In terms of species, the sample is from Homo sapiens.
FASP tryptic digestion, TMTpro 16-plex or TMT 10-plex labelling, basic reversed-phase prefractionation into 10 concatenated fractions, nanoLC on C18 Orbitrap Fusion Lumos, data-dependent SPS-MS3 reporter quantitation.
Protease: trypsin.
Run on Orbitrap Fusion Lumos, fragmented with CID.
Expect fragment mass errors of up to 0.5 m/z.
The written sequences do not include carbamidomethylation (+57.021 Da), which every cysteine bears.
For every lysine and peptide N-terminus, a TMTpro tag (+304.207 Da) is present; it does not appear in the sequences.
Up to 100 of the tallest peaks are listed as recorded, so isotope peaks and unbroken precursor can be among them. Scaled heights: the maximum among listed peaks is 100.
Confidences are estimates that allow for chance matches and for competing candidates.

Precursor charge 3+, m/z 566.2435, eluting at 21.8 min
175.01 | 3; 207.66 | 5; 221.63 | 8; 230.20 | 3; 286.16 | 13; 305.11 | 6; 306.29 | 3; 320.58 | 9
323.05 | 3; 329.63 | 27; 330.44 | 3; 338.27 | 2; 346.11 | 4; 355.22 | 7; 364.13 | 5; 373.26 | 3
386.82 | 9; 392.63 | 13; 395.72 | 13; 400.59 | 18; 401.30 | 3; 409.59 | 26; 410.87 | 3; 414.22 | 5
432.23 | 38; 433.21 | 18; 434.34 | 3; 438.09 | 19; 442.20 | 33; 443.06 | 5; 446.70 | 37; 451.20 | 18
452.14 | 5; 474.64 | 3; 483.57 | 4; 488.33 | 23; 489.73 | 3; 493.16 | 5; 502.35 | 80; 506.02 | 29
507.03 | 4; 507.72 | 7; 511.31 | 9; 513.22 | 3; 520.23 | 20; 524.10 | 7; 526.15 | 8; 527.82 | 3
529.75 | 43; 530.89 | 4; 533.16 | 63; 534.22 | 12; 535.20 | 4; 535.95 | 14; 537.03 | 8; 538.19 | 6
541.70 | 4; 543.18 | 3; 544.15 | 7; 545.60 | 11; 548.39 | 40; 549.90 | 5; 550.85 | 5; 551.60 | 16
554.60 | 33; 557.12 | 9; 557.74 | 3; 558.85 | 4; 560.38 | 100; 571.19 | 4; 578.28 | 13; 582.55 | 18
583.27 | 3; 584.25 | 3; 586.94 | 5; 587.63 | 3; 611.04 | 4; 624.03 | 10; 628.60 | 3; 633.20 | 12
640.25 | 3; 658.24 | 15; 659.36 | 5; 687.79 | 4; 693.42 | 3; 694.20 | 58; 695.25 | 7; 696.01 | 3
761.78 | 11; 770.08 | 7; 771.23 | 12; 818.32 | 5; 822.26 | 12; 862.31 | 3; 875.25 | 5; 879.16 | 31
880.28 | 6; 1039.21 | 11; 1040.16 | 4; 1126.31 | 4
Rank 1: HESCGQ(+0.98)CTPCR [0.60]
Measured neutral mass: 1695.709 Da
Fragment matches:
560.38  prec-H2O+++
533.16  y4
432.23  y3
554.60  y9-H2O++
442.20  b1
879.16  y7
329.63  b3++
409.59  b4++
520.23  y8++
438.09  b5++
582.55  b7++
658.24  b3
286.16  b2++
822.26  y6
633.20  b8++
534.22  y4 M+1
761.78  b10++
1039.21  y8
511.31  y8-H2O++
221.63  b1++
880.28  y7 M+1
443.06  b1 M+1
875.25  b5
659.36  b3 M+1
818.32  b4
1040.16  y8 M+1
571.19  b2
1126.31  y9
640.25  b3-H2O
175.01  y1